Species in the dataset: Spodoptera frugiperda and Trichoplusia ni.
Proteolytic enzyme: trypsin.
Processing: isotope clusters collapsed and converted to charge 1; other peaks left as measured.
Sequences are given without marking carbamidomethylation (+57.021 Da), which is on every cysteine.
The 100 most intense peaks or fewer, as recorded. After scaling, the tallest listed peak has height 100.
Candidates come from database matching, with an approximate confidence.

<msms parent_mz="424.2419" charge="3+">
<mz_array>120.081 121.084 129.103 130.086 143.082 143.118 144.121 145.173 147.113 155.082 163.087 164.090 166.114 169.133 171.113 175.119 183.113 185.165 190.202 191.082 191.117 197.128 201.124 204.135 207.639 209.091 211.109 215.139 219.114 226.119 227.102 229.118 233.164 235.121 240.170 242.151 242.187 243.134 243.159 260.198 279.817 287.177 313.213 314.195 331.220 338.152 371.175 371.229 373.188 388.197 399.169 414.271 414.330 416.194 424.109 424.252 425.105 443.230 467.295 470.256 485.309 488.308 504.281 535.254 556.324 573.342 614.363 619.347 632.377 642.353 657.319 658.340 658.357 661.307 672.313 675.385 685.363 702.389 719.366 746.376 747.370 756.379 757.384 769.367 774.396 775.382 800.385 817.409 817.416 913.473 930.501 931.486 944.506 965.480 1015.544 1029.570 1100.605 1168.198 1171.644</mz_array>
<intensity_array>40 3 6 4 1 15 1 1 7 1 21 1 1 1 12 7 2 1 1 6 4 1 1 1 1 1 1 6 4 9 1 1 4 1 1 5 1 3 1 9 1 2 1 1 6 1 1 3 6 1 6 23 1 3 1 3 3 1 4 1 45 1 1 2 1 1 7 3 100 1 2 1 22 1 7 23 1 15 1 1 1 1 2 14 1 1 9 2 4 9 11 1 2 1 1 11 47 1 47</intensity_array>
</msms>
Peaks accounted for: 175.119 = y1, 331.220 = y2, 166.114 = y2^2, 573.342 = y4, 287.177 = y4^2, 702.389 = y5, 817.416 = y6, 930.501 = y7, 1029.570 = y8, 1100.605 = y9, 1171.644 = y10, 171.113 = b2, 242.151 = b3, 314.195 = y2-NH3, 556.324 = y4-NH3, 685.363 = y5-NH3, 800.385 = y6-NH3, 913.473 = y7-NH3, 143.118 = a2, 144.121 = a2 13C
ID: VAAVLDELERR (secure, 99%)
Modified residues: none; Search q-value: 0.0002; Residues the ladder does not order: L8-E9